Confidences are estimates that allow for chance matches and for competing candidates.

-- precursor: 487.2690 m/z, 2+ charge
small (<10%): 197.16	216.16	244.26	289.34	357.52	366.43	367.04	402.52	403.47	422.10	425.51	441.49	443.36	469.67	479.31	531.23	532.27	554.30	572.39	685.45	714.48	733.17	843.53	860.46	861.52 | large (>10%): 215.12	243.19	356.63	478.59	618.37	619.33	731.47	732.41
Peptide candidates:
- IEISELNR - good
Mods: none
Formula: C41H72N12O15
Precursor mass error: -0.6 ppm
Intensity explained: 87%
Backbone bonds with an ion: 6 of 7
Observed mass: 972.523 Da
Interpreted peaks:
m/z 289.34: y2+
m/z 531.23: y4+
m/z 618.37: y5+
m/z 731.47: y6+
m/z 366.43: y6++
m/z 860.46: y7+
m/z 243.19: b2+
m/z 443.36: b4+
m/z 572.39: b5+
m/z 685.45: b6+
m/z 554.30: b5-H2O+
m/z 215.12: a2+
m/z 478.59: parent-H2O++
m/z 532.27: y4+ M+1
m/z 619.33: y5+ M+1
m/z 732.41: y6+ M+1
m/z 861.52: y7+ M+1

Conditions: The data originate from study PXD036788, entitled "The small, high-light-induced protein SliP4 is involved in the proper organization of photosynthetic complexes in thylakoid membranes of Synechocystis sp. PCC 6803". Origin (species): Synechocystis sp. PCC 6803. Enzymatic digestion was performed using trypsin. The spectra were recorded on LTQ Orbitrap Velos. Fragment m/z values are accurate only to about 0.5.